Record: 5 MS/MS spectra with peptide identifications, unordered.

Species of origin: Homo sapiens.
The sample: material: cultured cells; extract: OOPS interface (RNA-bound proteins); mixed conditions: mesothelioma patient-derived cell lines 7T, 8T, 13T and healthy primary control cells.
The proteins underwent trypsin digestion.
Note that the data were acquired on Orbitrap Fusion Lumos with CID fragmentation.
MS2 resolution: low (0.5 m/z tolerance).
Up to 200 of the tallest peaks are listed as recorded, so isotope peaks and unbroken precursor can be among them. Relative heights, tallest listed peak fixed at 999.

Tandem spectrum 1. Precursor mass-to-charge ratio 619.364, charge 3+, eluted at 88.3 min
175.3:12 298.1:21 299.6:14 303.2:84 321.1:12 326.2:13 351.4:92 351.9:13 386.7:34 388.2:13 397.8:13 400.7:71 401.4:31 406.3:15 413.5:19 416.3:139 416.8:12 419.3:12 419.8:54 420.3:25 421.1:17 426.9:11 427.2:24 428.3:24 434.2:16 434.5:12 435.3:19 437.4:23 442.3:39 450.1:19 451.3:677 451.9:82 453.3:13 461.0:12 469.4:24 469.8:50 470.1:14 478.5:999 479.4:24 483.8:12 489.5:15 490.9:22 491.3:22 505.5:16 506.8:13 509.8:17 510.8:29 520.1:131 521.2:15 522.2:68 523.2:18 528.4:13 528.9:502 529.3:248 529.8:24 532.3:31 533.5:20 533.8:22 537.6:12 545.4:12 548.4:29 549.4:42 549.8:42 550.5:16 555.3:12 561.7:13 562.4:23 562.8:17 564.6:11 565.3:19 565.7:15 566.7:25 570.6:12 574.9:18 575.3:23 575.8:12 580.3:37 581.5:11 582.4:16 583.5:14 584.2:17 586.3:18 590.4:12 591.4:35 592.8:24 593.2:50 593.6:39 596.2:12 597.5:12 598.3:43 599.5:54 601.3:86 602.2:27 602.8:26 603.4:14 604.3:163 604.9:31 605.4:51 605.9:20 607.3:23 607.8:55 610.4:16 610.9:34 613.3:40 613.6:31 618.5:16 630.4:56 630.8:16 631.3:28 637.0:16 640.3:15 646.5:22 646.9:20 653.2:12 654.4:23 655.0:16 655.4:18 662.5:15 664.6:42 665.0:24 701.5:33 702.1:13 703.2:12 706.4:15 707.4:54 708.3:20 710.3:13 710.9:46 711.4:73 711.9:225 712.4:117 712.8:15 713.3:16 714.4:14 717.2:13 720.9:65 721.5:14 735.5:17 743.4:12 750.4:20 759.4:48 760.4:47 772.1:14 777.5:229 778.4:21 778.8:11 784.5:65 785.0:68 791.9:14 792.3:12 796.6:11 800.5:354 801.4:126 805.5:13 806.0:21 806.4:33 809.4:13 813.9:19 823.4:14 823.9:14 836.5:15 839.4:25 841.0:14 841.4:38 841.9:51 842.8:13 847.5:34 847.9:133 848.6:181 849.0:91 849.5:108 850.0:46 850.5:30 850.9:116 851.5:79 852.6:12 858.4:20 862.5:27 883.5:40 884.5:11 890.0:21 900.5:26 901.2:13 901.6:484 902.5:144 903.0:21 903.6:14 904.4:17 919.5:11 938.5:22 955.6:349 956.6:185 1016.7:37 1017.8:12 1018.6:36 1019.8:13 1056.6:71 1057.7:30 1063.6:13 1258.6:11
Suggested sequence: [TMTpro]-LADPVTPVETILQR
Est. probability: 0.99
Mods: a TMTpro tag on the N-terminus | Elemental formula: C77[13C]7H143N19[15N]2O25 | Protein match: Guanine nucleotide-binding protein-like 3-like protein (GNL3L, Q9NVN8) | Protein positions: 328-341 | Organism: Homo sapiens
Labelled peaks:
478.5	y8++
451.3	b6++
528.9	y9++
901.6	b6
800.5	b5
955.6	y8
529.3	y4
777.5	b12++
711.9	b11-H2O++
956.6	y8 isotope
604.3	b3
902.5	b6 isotope
416.3	y3
801.4	b5 isotope
351.4	b4++
303.2	y2
1056.6	y9
630.4	y5
759.4	y6
883.5	b6-H2O
1057.7	y9 isotope
858.4	y7
884.5	b6-H2O isotope

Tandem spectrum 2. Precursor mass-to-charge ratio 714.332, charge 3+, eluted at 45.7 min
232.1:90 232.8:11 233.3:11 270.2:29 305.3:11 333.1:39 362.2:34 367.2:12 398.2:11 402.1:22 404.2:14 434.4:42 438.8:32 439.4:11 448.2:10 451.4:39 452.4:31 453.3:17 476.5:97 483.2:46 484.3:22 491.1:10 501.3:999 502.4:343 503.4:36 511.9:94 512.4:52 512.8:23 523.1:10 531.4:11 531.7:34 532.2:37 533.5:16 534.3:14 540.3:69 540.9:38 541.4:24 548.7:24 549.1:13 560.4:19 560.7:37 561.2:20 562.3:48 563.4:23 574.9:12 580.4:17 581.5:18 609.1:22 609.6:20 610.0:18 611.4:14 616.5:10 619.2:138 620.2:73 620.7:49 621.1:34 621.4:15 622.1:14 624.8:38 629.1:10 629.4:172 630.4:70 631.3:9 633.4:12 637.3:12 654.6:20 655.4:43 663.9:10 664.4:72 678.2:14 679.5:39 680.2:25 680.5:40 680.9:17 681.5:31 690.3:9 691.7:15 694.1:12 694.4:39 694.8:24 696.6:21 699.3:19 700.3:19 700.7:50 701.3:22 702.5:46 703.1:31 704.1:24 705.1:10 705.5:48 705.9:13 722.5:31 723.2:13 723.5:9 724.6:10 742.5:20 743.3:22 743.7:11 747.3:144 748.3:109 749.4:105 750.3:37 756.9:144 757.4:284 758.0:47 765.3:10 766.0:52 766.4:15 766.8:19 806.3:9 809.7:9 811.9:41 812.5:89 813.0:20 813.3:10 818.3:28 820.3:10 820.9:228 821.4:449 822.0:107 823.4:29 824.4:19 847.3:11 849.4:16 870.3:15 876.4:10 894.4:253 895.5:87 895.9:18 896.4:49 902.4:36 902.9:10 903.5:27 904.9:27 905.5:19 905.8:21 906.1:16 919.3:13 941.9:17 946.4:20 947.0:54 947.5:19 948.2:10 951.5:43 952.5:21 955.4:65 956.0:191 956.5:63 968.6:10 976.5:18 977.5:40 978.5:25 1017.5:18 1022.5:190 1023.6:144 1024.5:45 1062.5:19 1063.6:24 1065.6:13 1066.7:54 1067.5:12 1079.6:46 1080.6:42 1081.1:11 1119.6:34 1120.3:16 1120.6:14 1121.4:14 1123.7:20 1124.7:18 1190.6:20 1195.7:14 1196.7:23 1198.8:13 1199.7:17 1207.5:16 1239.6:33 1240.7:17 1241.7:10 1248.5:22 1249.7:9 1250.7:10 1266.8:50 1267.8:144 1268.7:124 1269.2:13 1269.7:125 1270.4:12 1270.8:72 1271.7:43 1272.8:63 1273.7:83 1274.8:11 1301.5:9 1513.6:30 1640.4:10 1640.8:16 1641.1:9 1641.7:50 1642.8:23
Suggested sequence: [TMTpro]-EQC[Carbamidomethyl]TAGAGC[Carbamidomethyl]C[Carbamidomethyl]LQPATGR
Est. probability: 0.99
Mods: a TMTpro tag on the N-terminus, carbamidomethylation on C3, carbamidomethylation on C9 and carbamidomethylation on C10 | Elemental formula: C78[13C]7H142N26[15N]2O30S3 | Protein match: Tenascin (TNC, P24821) | Protein positions: 138-154 | Organism: Homo sapiens
Labelled peaks:
501.3	y5
502.4	y5 isotope
894.4	b5
820.9	b12++
1022.5	b7
629.4	y6
756.9	b11++
1023.6	b7 isotope
476.5	b6++
511.9	b7++
232.1	y2
895.5	b5 isotope
630.4	y6 isotope
540.3	b8++
562.3	b2
1079.6	b8
951.5	b6
434.4	b1
333.1	y3
694.4	a3
902.4	y8
1119.6	y10
1239.6	b9
722.5	b3
823.4	b4
563.4	b2 isotope
952.5	b6 isotope
1190.6	y11
742.5	y7
824.4	b4 isotope
1240.7	b9 isotope

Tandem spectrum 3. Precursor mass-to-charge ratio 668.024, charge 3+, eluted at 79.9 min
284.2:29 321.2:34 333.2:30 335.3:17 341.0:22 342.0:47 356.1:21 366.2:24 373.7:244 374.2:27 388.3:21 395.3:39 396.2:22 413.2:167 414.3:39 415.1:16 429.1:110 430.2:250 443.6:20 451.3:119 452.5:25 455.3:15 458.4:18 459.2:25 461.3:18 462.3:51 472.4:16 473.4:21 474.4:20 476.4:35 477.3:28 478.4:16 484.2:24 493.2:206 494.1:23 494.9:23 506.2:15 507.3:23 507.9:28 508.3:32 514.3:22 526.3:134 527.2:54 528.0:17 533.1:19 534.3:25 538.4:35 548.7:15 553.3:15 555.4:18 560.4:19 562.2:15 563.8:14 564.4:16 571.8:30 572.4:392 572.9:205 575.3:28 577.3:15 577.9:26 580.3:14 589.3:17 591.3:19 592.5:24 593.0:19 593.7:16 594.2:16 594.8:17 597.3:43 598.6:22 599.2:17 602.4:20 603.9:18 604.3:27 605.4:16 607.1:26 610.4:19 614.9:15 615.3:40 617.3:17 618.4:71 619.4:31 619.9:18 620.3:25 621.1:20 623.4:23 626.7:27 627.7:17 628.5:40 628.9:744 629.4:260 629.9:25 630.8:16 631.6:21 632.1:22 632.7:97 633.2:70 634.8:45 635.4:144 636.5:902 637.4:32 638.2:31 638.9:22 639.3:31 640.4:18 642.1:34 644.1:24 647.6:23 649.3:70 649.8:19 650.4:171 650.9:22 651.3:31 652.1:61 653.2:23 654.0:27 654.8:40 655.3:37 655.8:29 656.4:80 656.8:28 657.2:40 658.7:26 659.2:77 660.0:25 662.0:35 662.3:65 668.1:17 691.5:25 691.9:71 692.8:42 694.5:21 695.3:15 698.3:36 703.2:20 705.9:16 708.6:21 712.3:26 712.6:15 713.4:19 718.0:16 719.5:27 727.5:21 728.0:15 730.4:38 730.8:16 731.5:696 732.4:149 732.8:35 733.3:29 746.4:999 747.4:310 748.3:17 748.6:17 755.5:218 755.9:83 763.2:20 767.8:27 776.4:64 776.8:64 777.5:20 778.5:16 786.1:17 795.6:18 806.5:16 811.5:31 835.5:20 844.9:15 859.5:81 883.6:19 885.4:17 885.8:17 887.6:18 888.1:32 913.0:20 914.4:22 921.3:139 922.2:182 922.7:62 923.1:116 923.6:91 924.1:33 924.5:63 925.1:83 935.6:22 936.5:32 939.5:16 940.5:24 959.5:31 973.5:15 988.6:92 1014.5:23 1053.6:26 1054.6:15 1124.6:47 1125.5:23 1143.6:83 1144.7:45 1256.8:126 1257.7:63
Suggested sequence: [TMTpro]-ALEIPGEELPGVC[Carbamidomethyl]SAR
Est. probability: 0.99
Mods: a TMTpro tag on the N-terminus and carbamidomethylation on C13 | Elemental formula: C80[13C]7H145N21[15N]2O28S | Protein match: NADPH:adrenodoxin oxidoreductase, mitochondrial (FDXR, P22570) | Protein positions: 140-155 | Organism: Homo sapiens
Labelled peaks:
746.4	y7
636.5	y12++
628.9	b9++
731.5	b4
572.4	b8++
747.4	y7 isotope
430.2	y8++
373.7	y7++
755.5	b12++
493.2	y4
732.4	b4 isotope
1256.8	b9
988.6	y9
1143.6	b8
859.5	y8
618.4	b3
649.3	y6
1257.7	b9 isotope
1144.7	b8 isotope
619.4	b3 isotope
333.2	y3
494.1	y4 isotope

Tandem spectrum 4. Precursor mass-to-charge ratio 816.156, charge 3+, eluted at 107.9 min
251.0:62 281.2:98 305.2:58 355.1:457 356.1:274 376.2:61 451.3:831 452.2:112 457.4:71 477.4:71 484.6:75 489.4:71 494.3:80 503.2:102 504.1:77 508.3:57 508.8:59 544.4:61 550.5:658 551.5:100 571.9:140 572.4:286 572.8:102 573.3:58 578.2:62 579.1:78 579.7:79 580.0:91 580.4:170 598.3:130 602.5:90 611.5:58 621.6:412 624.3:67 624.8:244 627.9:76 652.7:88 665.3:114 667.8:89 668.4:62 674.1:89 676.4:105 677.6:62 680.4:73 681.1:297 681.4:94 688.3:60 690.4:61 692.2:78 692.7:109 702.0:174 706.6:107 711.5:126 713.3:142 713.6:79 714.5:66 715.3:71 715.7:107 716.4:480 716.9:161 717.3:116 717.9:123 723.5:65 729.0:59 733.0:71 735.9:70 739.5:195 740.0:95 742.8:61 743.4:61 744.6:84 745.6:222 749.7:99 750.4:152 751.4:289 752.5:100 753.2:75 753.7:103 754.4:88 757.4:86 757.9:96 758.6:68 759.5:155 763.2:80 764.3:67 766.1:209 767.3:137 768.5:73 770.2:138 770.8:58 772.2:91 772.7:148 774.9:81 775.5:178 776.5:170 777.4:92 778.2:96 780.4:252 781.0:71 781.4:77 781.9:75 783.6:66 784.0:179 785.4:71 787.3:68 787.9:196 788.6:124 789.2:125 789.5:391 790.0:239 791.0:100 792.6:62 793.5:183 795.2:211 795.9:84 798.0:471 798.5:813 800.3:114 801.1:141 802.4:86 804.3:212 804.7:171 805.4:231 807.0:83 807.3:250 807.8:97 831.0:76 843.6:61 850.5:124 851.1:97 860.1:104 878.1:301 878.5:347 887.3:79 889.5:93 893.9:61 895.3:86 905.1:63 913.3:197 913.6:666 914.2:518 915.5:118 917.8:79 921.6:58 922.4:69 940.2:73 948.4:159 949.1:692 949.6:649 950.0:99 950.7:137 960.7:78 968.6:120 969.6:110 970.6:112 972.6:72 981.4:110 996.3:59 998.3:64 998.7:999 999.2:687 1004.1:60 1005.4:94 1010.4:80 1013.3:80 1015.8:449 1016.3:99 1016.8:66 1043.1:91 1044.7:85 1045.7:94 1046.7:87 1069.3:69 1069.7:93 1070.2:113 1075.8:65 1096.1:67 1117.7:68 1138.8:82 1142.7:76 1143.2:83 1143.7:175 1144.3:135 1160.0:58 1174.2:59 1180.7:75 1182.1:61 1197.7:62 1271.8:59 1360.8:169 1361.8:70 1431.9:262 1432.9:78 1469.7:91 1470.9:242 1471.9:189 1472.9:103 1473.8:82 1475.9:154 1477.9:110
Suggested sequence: [TMTpro]-EM[Oxidation]GLPVGTAAIAPIIAAVK[TMTpro]
Est. probability: 0.99
Mods: a TMTpro tag on the N-terminus, oxidation on M2 and a TMTpro tag on K19 | Elemental formula: C99[13C]14H194N22[15N]4O30S | Protein match: Zinc phosphodiesterase ELAC protein 2 (ELAC2, Q9BQ52) | Protein positions: 261-279 | Organism: Homo sapiens
Labelled peaks:
998.7	b18++
451.3	y1
949.1	b17++
913.6	b16++
550.5	y2
716.4	b12++
1015.8	y7
621.6	y3
878.1	b15++
681.1	b11++
751.4	b4
1431.9	b12
1360.8	b11
800.3	y14++
452.2	y1 isotope
692.7	y4
752.5	b4 isotope
551.5	y2 isotope
1432.9	b12 isotope
1361.8	b11 isotope

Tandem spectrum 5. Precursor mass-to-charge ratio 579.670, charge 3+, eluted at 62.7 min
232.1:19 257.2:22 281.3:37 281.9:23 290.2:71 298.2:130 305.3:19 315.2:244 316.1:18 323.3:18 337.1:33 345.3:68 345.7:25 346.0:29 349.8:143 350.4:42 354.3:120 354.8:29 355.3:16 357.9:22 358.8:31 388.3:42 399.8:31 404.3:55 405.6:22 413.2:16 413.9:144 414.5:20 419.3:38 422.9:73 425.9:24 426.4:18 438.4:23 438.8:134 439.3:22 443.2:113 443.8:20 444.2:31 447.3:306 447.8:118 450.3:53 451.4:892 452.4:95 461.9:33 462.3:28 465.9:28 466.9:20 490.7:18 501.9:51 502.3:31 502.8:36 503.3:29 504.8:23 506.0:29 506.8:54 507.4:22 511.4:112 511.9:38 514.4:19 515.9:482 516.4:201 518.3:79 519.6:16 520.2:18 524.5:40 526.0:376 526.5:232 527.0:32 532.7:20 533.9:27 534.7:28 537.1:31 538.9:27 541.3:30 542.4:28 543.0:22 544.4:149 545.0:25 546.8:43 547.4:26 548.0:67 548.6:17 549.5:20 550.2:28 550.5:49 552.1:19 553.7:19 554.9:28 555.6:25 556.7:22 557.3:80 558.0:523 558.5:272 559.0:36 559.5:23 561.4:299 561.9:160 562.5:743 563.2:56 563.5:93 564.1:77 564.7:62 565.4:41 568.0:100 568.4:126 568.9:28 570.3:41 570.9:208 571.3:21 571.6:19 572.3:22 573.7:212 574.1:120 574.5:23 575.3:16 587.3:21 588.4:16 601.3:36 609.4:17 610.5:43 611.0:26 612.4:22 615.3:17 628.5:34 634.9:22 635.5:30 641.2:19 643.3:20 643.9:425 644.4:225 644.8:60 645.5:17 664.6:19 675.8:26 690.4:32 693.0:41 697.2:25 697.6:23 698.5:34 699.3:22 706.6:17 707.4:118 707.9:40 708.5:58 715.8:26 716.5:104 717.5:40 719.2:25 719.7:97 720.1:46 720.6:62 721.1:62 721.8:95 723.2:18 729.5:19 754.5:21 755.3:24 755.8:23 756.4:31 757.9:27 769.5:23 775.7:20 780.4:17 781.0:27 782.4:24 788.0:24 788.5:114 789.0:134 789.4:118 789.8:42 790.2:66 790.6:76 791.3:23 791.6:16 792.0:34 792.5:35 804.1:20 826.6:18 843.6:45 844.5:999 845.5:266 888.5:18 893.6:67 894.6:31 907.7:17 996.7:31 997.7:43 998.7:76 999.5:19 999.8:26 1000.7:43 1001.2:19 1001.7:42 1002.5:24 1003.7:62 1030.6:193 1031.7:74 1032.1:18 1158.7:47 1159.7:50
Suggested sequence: [TMTpro]-VNPTQWQQK[TMTpro]
Est. probability: 0.99
Mods: a TMTpro tag on the N-terminus and a TMTpro tag on K9 | Elemental formula: C66[13C]14H127N17[15N]4O21 | Protein match: Discoidin, CUB and LCCL domain-containing protein 2 (DCBLD2, Q96PD2) | Protein positions: 431-439 | Organism: Homo sapiens
Labelled peaks:
844.5	b5
451.4	y1
515.9	b6++
643.9	b8++
447.3	y4++
561.4	y2-H2O
845.5	b5 isotope
573.7	prec-H2O+++
570.9	b7-H2O++
1030.6	b6
561.9	y6++
413.9	b5-H2O++
349.8	b4-H2O++
354.3	y3++
707.4	y3
511.4	y5++
716.5	b4
452.4	y1 isotope
518.3	b2
1031.7	b6 isotope
893.6	y4
404.3	b1
1158.7	b7
717.5	b4 isotope
894.6	y4 isotope